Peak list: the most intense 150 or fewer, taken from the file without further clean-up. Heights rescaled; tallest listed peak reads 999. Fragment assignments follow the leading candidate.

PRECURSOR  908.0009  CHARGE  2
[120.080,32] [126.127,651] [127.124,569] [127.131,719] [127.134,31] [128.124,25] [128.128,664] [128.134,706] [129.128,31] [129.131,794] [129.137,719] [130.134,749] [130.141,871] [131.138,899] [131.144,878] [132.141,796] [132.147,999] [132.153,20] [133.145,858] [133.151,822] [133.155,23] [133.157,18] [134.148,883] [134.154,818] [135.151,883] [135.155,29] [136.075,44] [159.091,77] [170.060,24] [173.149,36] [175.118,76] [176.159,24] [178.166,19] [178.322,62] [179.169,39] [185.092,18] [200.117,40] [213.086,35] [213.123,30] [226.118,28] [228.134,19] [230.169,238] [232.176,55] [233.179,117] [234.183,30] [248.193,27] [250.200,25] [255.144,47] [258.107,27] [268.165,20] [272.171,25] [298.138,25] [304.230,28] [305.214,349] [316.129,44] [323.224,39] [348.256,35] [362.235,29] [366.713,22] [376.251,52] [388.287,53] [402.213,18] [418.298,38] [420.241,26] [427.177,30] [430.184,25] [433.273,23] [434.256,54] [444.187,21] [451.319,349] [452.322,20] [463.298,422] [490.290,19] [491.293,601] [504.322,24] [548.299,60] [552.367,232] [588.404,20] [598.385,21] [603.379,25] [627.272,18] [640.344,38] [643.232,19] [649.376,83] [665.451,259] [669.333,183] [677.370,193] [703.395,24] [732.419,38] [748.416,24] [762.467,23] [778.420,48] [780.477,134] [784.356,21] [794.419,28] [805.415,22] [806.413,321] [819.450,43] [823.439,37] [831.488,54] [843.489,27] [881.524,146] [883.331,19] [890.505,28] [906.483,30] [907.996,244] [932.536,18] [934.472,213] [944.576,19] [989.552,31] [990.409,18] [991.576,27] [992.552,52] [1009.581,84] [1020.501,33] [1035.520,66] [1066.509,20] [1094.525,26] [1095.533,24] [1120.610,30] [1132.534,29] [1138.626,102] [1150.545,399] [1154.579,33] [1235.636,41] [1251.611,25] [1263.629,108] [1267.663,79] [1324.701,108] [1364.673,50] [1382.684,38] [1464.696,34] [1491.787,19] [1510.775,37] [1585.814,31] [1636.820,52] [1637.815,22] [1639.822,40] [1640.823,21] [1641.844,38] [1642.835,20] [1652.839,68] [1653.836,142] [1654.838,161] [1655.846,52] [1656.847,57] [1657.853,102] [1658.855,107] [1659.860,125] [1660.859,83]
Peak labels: [(126.127, "reporter ion"), (127.124, "reporter ion"), (127.131, "reporter ion"), (127.134, "reporter ion"), (128.124, "reporter ion"), (128.128, "reporter ion"), (128.134, "reporter ion"), (129.128, "reporter ion"), (129.131, "reporter ion"), (129.137, "reporter ion"), (130.134, "reporter ion"), (130.141, "reporter ion"), (131.138, "reporter ion"), (131.144, "reporter ion"), (132.141, "reporter ion"), (132.147, "reporter ion"), (132.153, "reporter ion"), (133.145, "reporter ion"), (133.151, "reporter ion"), (133.155, "reporter ion"), (133.157, "reporter ion"), (134.148, "reporter ion"), (134.154, "reporter ion"), (135.151, "reporter ion"), (135.155, "reporter ion"), (159.091, "imm. W"), (258.107, "internal-EQ"), (305.214, "whole tag"), (316.129, "internal-WE"), (444.187, "internal-WEQ"), (451.319, "y1"), (452.322, "y1 iso1"), (463.298, "a1"), (491.293, "b1"), (552.367, "y2"), (649.376, "a2"), (665.451, "y3"), (677.370, "b2"), (762.467, "y4-H2O"), (778.420, "a3"), (780.477, "y4"), (806.413, "b3"), (881.524, "y5"), (906.483, "a4"), (907.996, "prec^2+"), (934.472, "b4"), (991.576, "y6-H2O"), (992.552, "y6-NH3"), (1009.581, "y6"), (1035.520, "b5"), (1120.610, "y7-H2O"), (1132.534, "b6-H2O"), (1138.626, "y7"), (1150.545, "b6"), (1235.636, "a7"), (1263.629, "b7"), (1324.701, "y8"), (1364.673, "b8")]
Candidate: [+304.2071]-WWEQTDLTK[+304.2071] (99%)
Modified residues: a TMTpro tag on the N-terminus and a TMTpro tag on K9; Chemical formula: C72[13C]14H129N15[15N]4O23; Theoretical neutral mass: 1813.9860 Da; Matched intensity: 83%; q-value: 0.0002; Protein match: Leucine-rich repeat-containing protein 40 (LRRC40, Q9H9A6); Position in protein: 78-86; Protein's organism: Homo sapiens; Neutral mass: 1813.987 Da; Order taken from the database: none

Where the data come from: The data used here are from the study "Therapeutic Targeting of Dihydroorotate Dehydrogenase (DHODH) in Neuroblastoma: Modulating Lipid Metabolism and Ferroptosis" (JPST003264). Origin (species): Homo sapiens. Recorded for this sample: strain: SK-N-BE(2)C; material: cells; medium: DMEM with 10% fetal bovine serum; mixed conditions: Regorafenib vs DMSO vehicle, DHODH shRNA knockdown vs LacZ control; fraction: fraction 7. Digestion: trypsin. MS/MS on Orbitrap Fusion Lumos, fragmentation by HCD.